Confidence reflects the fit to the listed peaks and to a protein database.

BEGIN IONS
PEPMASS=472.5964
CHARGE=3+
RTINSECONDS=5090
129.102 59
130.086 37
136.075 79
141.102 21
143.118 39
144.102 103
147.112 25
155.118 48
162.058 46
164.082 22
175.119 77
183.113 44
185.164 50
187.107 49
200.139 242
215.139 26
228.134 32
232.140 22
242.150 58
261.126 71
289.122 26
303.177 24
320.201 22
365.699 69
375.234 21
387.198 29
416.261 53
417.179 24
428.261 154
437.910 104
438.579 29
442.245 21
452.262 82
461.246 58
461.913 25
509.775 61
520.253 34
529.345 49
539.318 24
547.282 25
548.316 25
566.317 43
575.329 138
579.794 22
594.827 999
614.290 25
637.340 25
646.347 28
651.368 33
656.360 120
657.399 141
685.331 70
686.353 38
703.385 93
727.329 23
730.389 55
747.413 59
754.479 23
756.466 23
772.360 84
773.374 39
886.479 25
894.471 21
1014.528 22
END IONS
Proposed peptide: NIGIDRPSFLQR, 99%
PTMs: none; Formula: C62H102N20O18; Precursor error: -0.5 ppm; Matched intensity: 45%; Cleavages seen: 9 of 11; Measured neutral mass: 1414.767 Da; Order not fixed by the main ion series: P7-F9
Ions assigned:
  175.119 y1
  303.177 y2
  416.261 y3
  747.413 y6
  452.262 y7++
  509.775 y8++
  566.317 y9++
  594.827 y10++
  651.368 y11++
  228.134 b2
  730.389 y6-NH3
  365.699 y6-NH3++
  886.479 y7-NH3
  200.139 a2
  242.150 LQ internal

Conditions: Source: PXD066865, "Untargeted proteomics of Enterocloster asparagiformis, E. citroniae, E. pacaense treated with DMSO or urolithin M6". Conditions of this sample: material: cell lysate; treatment: vehicle (DMSO); time: 4 h. The protein sample was treated with trypsin for digestion. Data acquired on Orbitrap Fusion.